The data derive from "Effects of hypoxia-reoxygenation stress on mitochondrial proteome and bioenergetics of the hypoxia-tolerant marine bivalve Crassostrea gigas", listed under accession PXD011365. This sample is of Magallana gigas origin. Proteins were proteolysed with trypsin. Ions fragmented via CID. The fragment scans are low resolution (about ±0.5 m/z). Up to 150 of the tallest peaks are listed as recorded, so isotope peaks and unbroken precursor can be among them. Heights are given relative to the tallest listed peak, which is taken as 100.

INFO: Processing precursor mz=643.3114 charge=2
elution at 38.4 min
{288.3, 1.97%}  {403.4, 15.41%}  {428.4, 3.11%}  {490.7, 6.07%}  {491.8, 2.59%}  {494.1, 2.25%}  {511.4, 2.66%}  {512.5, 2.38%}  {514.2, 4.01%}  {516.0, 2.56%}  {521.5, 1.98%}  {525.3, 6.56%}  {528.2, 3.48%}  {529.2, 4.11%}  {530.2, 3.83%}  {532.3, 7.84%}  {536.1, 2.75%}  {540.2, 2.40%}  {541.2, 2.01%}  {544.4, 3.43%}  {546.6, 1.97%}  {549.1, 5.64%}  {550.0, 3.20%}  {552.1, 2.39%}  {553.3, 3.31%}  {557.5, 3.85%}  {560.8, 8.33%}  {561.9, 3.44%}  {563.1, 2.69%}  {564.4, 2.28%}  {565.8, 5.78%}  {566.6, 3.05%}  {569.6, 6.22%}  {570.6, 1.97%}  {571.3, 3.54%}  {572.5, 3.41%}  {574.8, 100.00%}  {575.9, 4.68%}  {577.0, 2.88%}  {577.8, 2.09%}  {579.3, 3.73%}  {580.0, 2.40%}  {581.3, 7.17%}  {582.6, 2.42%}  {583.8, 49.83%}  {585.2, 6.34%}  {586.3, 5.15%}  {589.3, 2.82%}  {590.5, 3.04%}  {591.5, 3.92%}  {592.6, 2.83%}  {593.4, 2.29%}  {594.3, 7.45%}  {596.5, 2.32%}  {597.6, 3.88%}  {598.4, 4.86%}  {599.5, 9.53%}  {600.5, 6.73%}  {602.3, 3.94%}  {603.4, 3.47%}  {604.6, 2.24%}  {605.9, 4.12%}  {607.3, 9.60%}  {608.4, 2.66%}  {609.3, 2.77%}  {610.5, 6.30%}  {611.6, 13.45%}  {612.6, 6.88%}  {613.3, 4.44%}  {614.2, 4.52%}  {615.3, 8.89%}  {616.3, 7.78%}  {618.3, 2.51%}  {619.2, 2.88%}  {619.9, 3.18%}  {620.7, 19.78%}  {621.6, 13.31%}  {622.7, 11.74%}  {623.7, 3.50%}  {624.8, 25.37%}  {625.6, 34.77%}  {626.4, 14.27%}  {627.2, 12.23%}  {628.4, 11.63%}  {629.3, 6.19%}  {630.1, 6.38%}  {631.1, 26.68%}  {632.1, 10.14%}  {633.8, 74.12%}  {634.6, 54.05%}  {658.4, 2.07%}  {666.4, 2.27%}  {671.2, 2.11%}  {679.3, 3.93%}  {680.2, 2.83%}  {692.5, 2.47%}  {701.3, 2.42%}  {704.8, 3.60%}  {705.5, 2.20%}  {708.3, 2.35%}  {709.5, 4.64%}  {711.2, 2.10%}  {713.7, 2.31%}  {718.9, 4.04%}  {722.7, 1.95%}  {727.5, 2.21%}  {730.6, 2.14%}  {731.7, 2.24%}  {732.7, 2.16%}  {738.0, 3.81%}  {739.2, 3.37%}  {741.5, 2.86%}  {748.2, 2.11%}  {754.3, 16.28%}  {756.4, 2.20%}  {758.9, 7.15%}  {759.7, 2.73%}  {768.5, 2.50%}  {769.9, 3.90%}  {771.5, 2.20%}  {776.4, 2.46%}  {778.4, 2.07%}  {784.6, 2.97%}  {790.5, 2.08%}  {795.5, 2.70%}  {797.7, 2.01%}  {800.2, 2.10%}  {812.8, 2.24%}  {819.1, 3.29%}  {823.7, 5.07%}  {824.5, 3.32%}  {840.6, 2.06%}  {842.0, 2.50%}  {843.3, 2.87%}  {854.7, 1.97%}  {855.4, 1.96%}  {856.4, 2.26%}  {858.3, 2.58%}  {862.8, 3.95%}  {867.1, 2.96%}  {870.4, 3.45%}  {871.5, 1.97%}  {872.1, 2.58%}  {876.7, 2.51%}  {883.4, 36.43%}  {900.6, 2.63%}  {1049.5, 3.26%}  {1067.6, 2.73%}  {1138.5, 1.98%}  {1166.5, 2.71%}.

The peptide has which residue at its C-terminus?
Residue: threonine (T).

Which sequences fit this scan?
HLQDLM[Oxidation]EPSVT 99%

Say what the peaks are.
b10-H2O²⁺ (574.8), b10²⁺ (583.8), b7 (883.4), b6 (754.3), y4 (403.4), b5 (607.3), y5 (532.3), y6 (679.3), b9-H2O (1049.5), b9 (1067.6), b5 isotope (608.4)

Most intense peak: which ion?
m/z 574.8, ion b10-H2O²⁺, the first 10 residues (HLQDLMEPSV), charge 2+ after loss of water.